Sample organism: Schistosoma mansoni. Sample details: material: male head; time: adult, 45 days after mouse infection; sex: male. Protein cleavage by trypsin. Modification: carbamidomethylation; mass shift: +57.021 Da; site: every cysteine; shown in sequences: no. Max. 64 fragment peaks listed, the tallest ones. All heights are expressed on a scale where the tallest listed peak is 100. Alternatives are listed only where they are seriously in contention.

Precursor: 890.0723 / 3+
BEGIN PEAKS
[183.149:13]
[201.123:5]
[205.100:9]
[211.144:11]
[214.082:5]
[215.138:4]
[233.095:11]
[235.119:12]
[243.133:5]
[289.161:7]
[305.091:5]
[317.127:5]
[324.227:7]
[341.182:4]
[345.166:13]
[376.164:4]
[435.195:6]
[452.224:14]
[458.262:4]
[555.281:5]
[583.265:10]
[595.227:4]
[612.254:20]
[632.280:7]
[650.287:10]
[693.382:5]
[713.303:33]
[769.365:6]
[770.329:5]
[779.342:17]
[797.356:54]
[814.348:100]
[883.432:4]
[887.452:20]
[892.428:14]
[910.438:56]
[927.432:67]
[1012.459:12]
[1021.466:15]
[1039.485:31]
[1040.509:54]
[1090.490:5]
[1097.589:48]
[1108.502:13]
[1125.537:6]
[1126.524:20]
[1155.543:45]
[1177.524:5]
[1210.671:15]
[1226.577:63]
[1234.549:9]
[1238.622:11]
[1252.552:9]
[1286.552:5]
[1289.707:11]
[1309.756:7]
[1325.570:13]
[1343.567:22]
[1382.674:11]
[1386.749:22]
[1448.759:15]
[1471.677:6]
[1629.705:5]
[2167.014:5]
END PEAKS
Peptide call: HPQEGTFLESCGVADLITTCYGGR [99%]
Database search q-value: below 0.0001 | Measured neutral mass: 2667.195 Da | Stretches of unproven order: H1-P2, Q3-T6, G22-R24
Assigned peaks:
ion	m/z
int(IT)	215.138
b2	235.119
int(LE)	243.133
y3	289.161
int(SCG)	305.091
int(CGV)	317.127
b3-H2O	345.166
y4-NH3	435.195
y4	452.224
y5-NH3	595.227
y5	612.254
b6-H2O	632.280
b6	650.287
y6	713.303
b7-H2O	779.342
b7	797.356
y7	814.348
b8-H2O	892.428
b8	910.438
y8	927.432
b9-H2O	1021.466
b9	1039.485
y9	1040.509
b10-H2O	1108.502
b10	1126.524
y10	1155.543
y11	1226.577
b11	1286.552
b12	1343.567
y13	1382.674
Probable second peptide in the scan: TMVPILIDQSVSAYDK/2 at m/z 890.46, with b2 233.095, y7 769.365, y9 1012.459, y10 1125.537, y11 1238.622, y13 1448.759